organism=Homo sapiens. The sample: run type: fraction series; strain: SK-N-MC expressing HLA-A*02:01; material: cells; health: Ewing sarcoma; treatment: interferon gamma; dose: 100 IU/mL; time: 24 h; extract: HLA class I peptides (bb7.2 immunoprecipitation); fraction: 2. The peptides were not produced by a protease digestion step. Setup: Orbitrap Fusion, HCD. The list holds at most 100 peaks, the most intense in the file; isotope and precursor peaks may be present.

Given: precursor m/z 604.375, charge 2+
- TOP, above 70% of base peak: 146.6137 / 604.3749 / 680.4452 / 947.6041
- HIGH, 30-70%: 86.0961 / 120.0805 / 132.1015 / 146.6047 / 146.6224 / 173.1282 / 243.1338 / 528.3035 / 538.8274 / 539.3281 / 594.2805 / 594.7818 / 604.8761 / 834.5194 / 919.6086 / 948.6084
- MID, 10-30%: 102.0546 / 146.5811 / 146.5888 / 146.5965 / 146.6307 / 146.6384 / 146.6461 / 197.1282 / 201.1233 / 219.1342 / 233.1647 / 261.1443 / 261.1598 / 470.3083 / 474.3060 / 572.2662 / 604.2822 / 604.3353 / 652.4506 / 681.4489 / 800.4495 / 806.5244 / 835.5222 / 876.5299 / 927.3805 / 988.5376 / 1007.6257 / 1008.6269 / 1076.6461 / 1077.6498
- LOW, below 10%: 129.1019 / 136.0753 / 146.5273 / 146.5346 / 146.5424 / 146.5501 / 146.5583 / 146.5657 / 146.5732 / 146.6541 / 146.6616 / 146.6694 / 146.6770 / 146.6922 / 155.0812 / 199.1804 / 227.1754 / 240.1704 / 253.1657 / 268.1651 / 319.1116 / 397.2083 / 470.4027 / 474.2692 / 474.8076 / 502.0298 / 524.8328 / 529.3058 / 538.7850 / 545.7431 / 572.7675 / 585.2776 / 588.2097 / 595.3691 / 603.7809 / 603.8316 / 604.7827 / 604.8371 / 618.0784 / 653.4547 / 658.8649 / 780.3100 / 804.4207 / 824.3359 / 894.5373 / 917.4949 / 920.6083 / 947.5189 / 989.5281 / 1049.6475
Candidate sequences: {"TVIRPLPGLEL": "99%"}
Explained intensity: 57%; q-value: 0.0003; Residues the ladder does not order: T1-V2, P5-L6, P7-G8
Peak annotations:
  604.3749 precursor^2
  947.6041 b9
  680.4452 b6
  538.8274 b10^2
  86.0961 L/I immonium
  834.5194 b8
  243.1338 y2-H2O
  919.6086 a9
  528.3035 y5
  604.8761 precursor^2 iso1
  173.1282 a2
  948.6084 b9 iso1
  132.1015 y1
  539.3281 b10^2 iso1
  1007.6257 y9
  1076.6461 b10
  470.3083 b4
  201.1233 b2
  261.1443 y2
  474.3060 b9^2
  835.5222 b8 iso1
  652.4506 a6
  1008.6269 y9 iso1
  102.0546 E immonium
  681.4489 b6 iso1
  876.5299 y8-H2O
  806.5244 a8
  1077.6498 b10 iso1
  155.0812 int. PG
  894.5373 y8
  920.6083 a9 iso1
  268.1651 int. LPG
  397.2083 int. PGLE
  595.3691 precursor-H2O^2
  529.3058 y5 iso1
  474.8076 b9^2 iso1
  653.4547 a6 iso1